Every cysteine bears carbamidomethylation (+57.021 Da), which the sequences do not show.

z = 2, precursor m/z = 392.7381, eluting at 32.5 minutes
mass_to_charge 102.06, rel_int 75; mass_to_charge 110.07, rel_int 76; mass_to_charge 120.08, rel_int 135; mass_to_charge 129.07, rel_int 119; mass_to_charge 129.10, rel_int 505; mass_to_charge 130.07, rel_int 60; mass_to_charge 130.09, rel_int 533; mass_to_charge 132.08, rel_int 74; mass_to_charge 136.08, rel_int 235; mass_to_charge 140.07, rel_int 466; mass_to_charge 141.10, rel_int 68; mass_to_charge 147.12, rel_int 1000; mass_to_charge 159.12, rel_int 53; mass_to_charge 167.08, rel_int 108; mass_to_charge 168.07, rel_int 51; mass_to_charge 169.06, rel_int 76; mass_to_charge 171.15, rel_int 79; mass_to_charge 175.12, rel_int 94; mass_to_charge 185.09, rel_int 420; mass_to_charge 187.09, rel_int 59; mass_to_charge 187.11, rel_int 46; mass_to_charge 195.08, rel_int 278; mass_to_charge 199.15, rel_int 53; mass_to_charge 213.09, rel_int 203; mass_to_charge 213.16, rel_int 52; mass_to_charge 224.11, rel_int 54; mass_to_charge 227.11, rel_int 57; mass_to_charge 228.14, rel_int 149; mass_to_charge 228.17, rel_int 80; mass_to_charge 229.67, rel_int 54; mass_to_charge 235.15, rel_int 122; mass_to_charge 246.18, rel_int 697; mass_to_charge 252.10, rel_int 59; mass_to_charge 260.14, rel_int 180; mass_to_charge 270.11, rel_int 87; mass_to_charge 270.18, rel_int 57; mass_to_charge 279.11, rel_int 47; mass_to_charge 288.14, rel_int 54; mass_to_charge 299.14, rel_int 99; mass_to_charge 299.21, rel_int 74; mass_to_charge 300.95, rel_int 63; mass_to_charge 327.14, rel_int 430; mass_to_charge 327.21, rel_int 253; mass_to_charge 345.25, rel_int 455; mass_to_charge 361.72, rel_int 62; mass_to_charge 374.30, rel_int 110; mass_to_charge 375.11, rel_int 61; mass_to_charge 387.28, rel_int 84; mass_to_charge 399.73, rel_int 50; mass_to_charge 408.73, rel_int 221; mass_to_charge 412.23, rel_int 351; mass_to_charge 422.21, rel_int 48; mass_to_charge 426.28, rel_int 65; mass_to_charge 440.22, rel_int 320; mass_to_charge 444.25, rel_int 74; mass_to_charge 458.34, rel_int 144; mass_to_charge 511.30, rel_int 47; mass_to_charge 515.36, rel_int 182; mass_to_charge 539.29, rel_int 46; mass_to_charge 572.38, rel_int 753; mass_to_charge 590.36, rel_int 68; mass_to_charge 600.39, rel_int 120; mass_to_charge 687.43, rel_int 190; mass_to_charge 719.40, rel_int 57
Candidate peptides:
#1 [Glu->pyro-Glu]-ETGGLVVK: medium
Precursor neutral mass: 783.462 Da
Peak annotations: E immonium 102.06, y1-18 129.10, y1-17 130.09, y1 147.12, internal VV-28 171.15, a2 185.09, b2-18 195.08, internal VV 199.15, b2 213.09, internal LV 213.16, internal GGL 228.14, y2-18 228.17, y4^2 229.67, y2 246.18, b3-18 252.10, b3 270.11, internal GLV 270.18, a4 299.14, b4 327.14, internal GGLV 327.21, y3 345.25, a5 412.23, b5-18 422.21, b5 440.22, y4 458.34, a6 511.30, y5 515.36, b6 539.29, y6 572.38

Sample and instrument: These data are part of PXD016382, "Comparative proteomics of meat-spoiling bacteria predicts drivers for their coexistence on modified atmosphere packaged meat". Recorded for this sample: material: bacterial cells; medium: meat simulation medium; time: exponential growth phase. The enzyme used for digestion was trypsin. Recorded with HCD fragmentation (instrument: Q Exactive HF-X).